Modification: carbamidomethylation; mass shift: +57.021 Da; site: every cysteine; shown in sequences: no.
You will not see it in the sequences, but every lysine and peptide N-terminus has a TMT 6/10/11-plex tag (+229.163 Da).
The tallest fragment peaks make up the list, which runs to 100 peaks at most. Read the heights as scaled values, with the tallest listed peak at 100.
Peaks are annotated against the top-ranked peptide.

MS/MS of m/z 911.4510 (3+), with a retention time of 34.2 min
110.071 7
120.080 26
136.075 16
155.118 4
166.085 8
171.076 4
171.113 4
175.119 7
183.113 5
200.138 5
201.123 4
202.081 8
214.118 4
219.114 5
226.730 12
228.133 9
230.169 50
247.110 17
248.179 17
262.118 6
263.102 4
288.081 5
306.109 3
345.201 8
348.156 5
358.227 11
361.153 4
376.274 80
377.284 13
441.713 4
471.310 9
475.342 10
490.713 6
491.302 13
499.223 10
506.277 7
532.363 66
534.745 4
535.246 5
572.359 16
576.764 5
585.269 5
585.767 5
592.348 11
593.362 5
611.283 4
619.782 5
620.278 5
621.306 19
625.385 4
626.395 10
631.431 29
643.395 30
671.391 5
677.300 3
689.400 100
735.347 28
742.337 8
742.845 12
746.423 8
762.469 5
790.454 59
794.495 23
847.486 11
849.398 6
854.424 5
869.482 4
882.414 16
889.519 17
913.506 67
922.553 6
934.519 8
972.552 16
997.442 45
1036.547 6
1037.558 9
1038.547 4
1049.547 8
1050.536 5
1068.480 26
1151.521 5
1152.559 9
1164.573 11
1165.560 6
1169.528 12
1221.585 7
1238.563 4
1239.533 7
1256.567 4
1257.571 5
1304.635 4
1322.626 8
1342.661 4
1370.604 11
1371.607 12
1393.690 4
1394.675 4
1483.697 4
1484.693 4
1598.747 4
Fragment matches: y1 = 376.274; y2 = 491.302; y3 = 592.348; y4 = 689.400; y4^2 = 345.201; y5 = 790.454; y6 = 889.519; y7 = 1036.547; b2 = 506.277; b3 = 621.306; b4 = 735.347; b5 = 882.414; b6 = 997.442; b7 = 1068.480; b8 = 1169.528; b9 = 1256.567; b10 = 1370.604; b11 = 1483.697; y4-H2O = 671.391; y7-CH4SO = 972.552; b8-H2O = 1151.521; b9-H2O = 1238.563; b9-NH3 = 1239.533; a5 = 854.424; int. VT-H2O = 183.113; int. NL-CO = 200.138; int. VT = 201.123; int. SN = 202.081; int. NV = 214.118; int. VM[Oxidation]-CO = 219.114; int. NL = 228.133; int. VM[Oxidation] = 247.110; int. NF = 262.118; int. FD = 263.102; int. M[Oxidation]VT = 348.156; int. NVM[Oxidation] = 361.153; F immonium = 120.080; intact tag = 230.169; y1+i = 377.284; y3+i = 593.362; b9+i = 1257.571; b10+i = 1371.607; b11+i = 1484.693
Interpretation: FEDNFDATSNLNVM[Oxidation]VTPTDK (99%)
PTMs: oxidation on M14
Elemental formula: C113[13C]8H188N26[15N]2O41S
Error: -3.8 ppm
Bond coverage: 17 of 19
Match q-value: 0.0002
Taxon: Arabidopsis thaliana

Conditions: Sample organism: Arabidopsis thaliana. Conditions of this sample: material: whole seedlings. Proteolytic enzyme: trypsin. Fragment spectra were generated by HCD and measured on Q Exactive.